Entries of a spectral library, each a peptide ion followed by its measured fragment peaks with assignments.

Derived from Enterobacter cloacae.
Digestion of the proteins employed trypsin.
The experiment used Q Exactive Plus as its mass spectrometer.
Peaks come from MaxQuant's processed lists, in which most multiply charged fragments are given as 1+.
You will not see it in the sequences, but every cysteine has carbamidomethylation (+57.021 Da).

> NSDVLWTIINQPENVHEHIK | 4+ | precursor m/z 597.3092
<peaks>
175.120,9
187.145,8
202.083,8 (b2)
228.135,6 (internal-IN)
243.110,9 (internal-NQ)
317.110,8 (b3)
387.199,9
397.257,5 (y3)
416.179,11 (b4)
523.263,11
529.264,7 (b5)
557.308,27
580.286,36
616.302,7
623.321,6
656.383,13
663.362,7 (y5)
664.341,5
785.417,15
798.382,8 (b7-18)
816.396,7 (b7)
836.459,5
841.400,6
843.380,6
874.444,7
876.471,7 (y7)
892.455,18
956.462,7
1005.524,9 (y8)
1102.568,100 (y9)
1132.522,6
1134.578,8
1174.634,11
1213.604,33 (y10-17)
1309.629,8
1344.673,27 (y11)
1440.732,6 (y12-17)
1445.729,8
1457.755,17 (y12)
1656.583,7
</peaks>
Est. probability: 0.99

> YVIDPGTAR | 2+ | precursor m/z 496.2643
<peaks>
137.079,2
147.113,3
157.134,3
173.129,4
175.119,5 (y1)
185.129,3
185.165,3
187.108,2
201.124,3 (internal-ID-28)
215.139,2
229.118,2 (internal-ID)
235.145,49 (a2)
252.110,2
263.104,3
263.140,20 (b2)
272.173,2
384.237,2
397.256,2
404.231,2 (y4)
484.255,2 (y5-17)
501.279,100 (y5)
506.276,3
527.282,5
528.293,2
538.238,4
560.282,5
567.292,2
593.377,2
616.306,13 (y6)
631.287,7
637.306,3
696.381,6
718.318,3
729.392,37 (y7)
750.345,2
828.462,4 (y8)
881.385,4
973.514,4
991.543,18
1322.657,2
</peaks>
Est. probability: 0.99

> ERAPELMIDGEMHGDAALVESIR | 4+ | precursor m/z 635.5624
<peaks>
175.119,33 (y1)
201.124,15 (internal-SI)
240.171,9
355.108,19
375.238,23 (y3)
468.194,27
504.280,68 (y4)
541.285,32
583.286,47 (b5)
584.305,31 (y11^2)
603.351,54 (y5)
627.855,14
654.372,32
666.349,16
696.369,87 (b6)
716.431,20 (y6)
759.464,9
764.430,15
799.415,14 (a7)
801.421,27
802.449,16
827.410,100 (b7)
916.529,13
1030.556,67 (y10)
1035.584,17
1064.576,16
1167.612,18 (y11)
1298.664,9 (y12)
1446.830,26
1484.720,44 (y14)
1545.905,15
1599.746,93 (y15)
1643.906,12
1660.932,14
1681.737,26 (b15)
1694.821,10 (y16-18)
1712.831,70 (y16)
1752.768,47 (b16)
1823.807,87 (b17)
1844.870,12
</peaks>
Est. probability: 0.99

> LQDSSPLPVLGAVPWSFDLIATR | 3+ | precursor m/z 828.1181
<peaks>
175.119,3 (y1)
197.129,3 (internal-PV)
242.151,4 (b2)
256.145,4 (internal-PW-28)
284.140,5 (internal-PW)
310.214,2 (internal-LPV)
347.204,2 (y3)
373.221,1
385.175,1
438.272,2 (internal-PVLGA)
460.292,1 (y4)
469.259,4
509.345,2
526.295,1
537.340,2 (internal-PVLGAV)
540.312,2
573.370,6 (y5)
594.819,1
642.394,2
705.363,1
723.379,1 (b7-18)
741.383,8 (b7)
771.434,3
805.393,1
835.470,3 (y7)
838.437,5 (b8)
849.907,1
870.517,2
922.500,17 (y8)
937.503,7 (b9)
1089.605,2 (b11-18)
1107.601,2 (b11)
1107.609,5
1108.575,6 (y9)
1109.596,3
1178.646,2 (b12)
1179.631,2
1205.633,100 (y10)
1305.722,1
1432.754,3 (y13)
</peaks>
Est. probability: 0.99

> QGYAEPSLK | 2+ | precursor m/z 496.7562
<peaks>
70.066,25 (P immonium)
72.082,13
84.045,22 (E-18 immonium)
84.082,16 (K-17 immonium)
86.097,77 (L/I immonium)
101.072,16 (a1)
102.056,13 (E immonium)
104.053,24
120.081,7
129.103,28 (y1-18)
130.087,16 (y1-17)
136.076,84 (Y immonium)
147.113,31 (y1)
157.134,44
158.093,7 (a2)
168.077,18 (b2-18)
169.061,8 (b2-17)
175.119,15
185.129,22
186.088,9 (b2)
201.087,18 (internal-AE)
260.197,15 (y2)
304.129,21
332.124,42 (b3-17)
347.229,10 (y3)
403.162,11 (b4-17)
426.273,7 (y4-18)
444.283,100 (y4)
508.288,7
531.220,20 (b5-18)
555.315,22 (y5-18)
573.325,17 (y5)
644.362,40 (y6)
676.320,49
697.296,8
715.303,13 (b7-18)
739.411,8
807.352,48
864.450,10 (y8)
974.495,88
</peaks>
Est. probability: 0.99

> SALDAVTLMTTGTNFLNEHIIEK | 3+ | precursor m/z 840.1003
<peaks>
187.144,22 (internal-TL-28)
215.140,27 (internal-TL)
229.119,21 (internal-LD)
251.103,20
258.146,18 (y2-18)
272.161,25 (b3)
276.156,18 (y2)
300.156,32 (internal-ALD)
327.131,21
369.178,33 (b4-18)
387.189,33 (b4)
389.241,31 (y3)
440.217,24 (b5-18)
458.226,33 (b5)
593.345,26
600.301,16
639.386,21 (y5)
664.381,77
713.385,23
763.451,35
768.426,16 (y6)
882.473,44 (y7)
911.521,19
995.557,36 (y8)
1025.542,78
1142.620,34 (y9)
1181.634,34
1256.668,36 (y10)
1357.713,28 (y11)
1414.735,69 (y12)
1497.776,17 (y13-18)
1515.784,78 (y13)
1598.815,18 (y14-18)
1616.832,100 (y14)
1729.852,30 (y15-18)
1747.870,75 (y15)
1860.955,24 (y16)
1943.988,20 (y17-18)
1962.005,48 (y17)
2061.075,17 (y18)
</peaks>
Est. probability: 0.99